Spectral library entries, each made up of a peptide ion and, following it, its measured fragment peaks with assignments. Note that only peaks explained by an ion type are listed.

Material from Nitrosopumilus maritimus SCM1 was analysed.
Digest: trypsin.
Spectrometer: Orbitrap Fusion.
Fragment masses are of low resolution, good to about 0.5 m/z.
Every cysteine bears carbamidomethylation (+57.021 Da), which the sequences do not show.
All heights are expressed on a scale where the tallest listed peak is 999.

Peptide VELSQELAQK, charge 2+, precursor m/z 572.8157
129.12 109 y1-H2O
147.13 135 y1
201.14 736 a2
229.13 999 b2
258.12 143 y2-NH3
275.20 79 y2
342.24 115 b3
346.21 240 y3
442.29 72 y4-NH3
459.27 192 y4
529.30 78 a5
570.37 55 y5-H2O
588.40 179 y5
589.24 59 y5 13C
686.29 55 b6
699.37 77 y6-NH3
716.45 155 y6
786.46 66 y7-NH3
803.49 939 y7
804.43 272 y7 13C
899.63 65 y8-NH3
916.59 890 y8
917.56 507 y8 13C
1027.52 57 y9-H2O
1045.60 282 y9
1046.57 160 y9 13C
Reliability: secure, 99%

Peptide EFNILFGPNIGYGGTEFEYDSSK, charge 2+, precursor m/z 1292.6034
259.09 175 b2-H2O
277.15 297 b2
321.22 163 y3
373.17 651 b3-H2O
391.16 798 b3
392.08 125 b3 13C
436.22 128 y4
476.21 220 a4
486.16 250 b4-H2O
504.27 714 b4
505.27 162 b4 13C
599.30 603 y5
617.33 201 b5
747.35 135 b6-NH3
764.37 206 b6
793.38 118 a7
875.46 183 y7
882.37 228 y16²⁺
1004.47 136 y8
1145.65 179 b10
1219.65 327 y11
1220.53 198 y11 13C
1382.68 152 y12
1383.60 148 y12 13C
1439.64 999 y13
1440.66 380 y13 13C
1552.71 137 y14
1763.80 300 y16
1764.79 147 y16 13C
1820.82 514 y17
1821.79 582 y17 13C
1967.89 249 y18
1968.84 247 y18 13C
Reliability: secure, 99%

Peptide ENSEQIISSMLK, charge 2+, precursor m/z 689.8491
129.11 545 y1-H2O
147.10 408 y1
226.10 307 b2-H2O
244.09 183 b2
260.22 230 y2
313.15 197 b3-H2O
442.19 326 b4-H2O
460.22 196 b4
478.32 217 y4
565.38 666 y5
566.32 248 y5 13C
570.34 194 b5-H2O
678.45 999 y6
679.38 238 y6 13C
791.53 574 y7
792.55 285 y7 13C
902.59 217 y8-NH3
919.58 404 y8
920.60 252 y8 13C
1048.66 176 y9
1135.65 419 y10
1136.68 246 y10 13C
Reliability: secure, 99%